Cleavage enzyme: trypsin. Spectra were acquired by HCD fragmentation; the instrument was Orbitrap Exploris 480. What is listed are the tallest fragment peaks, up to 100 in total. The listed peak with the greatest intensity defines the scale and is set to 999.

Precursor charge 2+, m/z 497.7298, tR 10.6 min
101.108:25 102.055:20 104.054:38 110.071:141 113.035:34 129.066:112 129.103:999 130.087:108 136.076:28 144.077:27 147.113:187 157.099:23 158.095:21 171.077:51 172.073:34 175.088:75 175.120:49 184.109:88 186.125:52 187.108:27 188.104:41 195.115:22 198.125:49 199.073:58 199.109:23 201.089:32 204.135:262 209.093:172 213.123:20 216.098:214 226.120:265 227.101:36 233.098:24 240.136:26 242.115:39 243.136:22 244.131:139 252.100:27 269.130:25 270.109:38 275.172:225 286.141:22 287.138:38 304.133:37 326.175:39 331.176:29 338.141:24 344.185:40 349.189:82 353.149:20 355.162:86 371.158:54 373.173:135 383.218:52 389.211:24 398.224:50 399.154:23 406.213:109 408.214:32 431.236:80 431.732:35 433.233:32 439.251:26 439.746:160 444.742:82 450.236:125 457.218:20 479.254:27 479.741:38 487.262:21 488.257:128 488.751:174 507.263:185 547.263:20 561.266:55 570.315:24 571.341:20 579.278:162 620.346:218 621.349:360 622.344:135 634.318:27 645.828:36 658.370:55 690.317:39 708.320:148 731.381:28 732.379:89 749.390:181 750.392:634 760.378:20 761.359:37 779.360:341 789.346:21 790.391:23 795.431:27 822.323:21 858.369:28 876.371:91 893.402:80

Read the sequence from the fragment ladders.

Precursor neutral mass is 993.445 Da (m/z 497.7298, charge state 2+).

Here is the y series, read from the C-terminus and starting from water plus a proton (19.018):
y1 147.113: +128.095 = K
y ion 349.189: +202.076 = possibly A + M, or C + V, or D + S, or T + T
y ion 450.236: +101.047 = T
y ion 579.278: +129.042 = E
y ion 708.320: +129.042 = E
y ion 779.360: +71.040 = A
y ion 893.402: +114.042 = N
Difference between MH+ and the last y ion: 101.05 = T

b-ion series, N-terminus onward, starting at 1.007 (a proton):
b2 216.098: +215.091 = possibly N + T, or Q + S
b3 287.138: +71.040 = A

Putting the steps together: TNAEET<gap 202.076>K. This is not a full sequence.

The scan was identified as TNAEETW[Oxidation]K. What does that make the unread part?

The gap of 202.076 is W[Oxidation], calculated 202.074.
Total: 993.440 Da calculated, 993.445 Da from the precursor.

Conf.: 90%
Matched peaks: 101.11 (immonium K) | 102.06 (immonium E) | 129.10 (y1-18) | 130.09 (y1-17) | 147.11 (y1) | 188.10 (a2) | 199.07 (b2-17) | 216.10 (b2) | 270.11 (b3-17) | 287.14 (b3) | 331.18 (y2-18) | 349.19 (y2) | 399.15 (b4-17) | 450.24 (y3) | 561.27 (y4-18) | 579.28 (y4) | 690.32 (y5-18) | 708.32 (y5) | 779.36 (y6) | 876.37 (y7-17) | 893.40 (y7)